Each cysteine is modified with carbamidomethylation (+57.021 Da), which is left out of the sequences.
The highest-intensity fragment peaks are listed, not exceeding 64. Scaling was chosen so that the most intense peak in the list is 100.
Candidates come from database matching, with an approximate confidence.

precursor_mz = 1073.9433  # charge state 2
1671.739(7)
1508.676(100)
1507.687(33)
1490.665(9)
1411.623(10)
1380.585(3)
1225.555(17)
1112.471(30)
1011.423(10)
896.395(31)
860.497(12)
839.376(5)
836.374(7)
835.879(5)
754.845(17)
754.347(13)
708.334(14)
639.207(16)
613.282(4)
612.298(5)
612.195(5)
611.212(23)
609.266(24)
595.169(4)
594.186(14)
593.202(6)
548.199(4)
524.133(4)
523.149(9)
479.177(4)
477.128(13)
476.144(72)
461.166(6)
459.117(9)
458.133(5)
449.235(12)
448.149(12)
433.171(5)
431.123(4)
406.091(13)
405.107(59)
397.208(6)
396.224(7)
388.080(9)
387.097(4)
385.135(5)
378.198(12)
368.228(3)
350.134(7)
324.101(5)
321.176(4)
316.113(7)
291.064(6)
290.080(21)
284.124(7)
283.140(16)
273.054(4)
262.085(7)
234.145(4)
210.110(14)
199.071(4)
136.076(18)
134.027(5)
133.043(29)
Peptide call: CEDAYPGQ[Deamidated]ITDGMVCAGSSK - very strong, 99%
Mods: deamidation on Q8; Monoisotopic mass: 2145.8653 Da; Intensity explained: 71%; Organism: Homo sapiens; Measured neutral mass: 2145.872 Da; Residues the ladder does not order: C1-E2, G7-Q8, S19-K20
Peaks accounted for: 133.043 a1, 136.076 Y immonium, 234.145 y2, 262.085 a2, 284.124 internal PGQ[Deamidated], 290.080 b2, 316.113 internal EDA, 321.176 y3, 350.134 internal DAY, 378.198 y4, 387.097 b3-H2O, 397.208 internal PGQ[Deamidated]I, 405.107 b3, 448.149 a4, 449.235 y5, 458.133 b4-H2O, 476.144 b4, 479.177 internal EDAY, 609.266 y6, 611.212 a5, 613.282 y12++, 639.207 b5, 708.334 y7, 754.845 y15++, 836.374 y16++, 839.376 y8, 896.395 y9, 1011.423 y10, 1112.471 y11, 1225.555 y12, 1411.623 y14, 1490.665 y15-H2O, 1508.676 y15, 1671.739 y16

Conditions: The sample material stems from Homo sapiens. Digestion of the proteins employed trypsin. The technique used to fragment the peptides was HCD.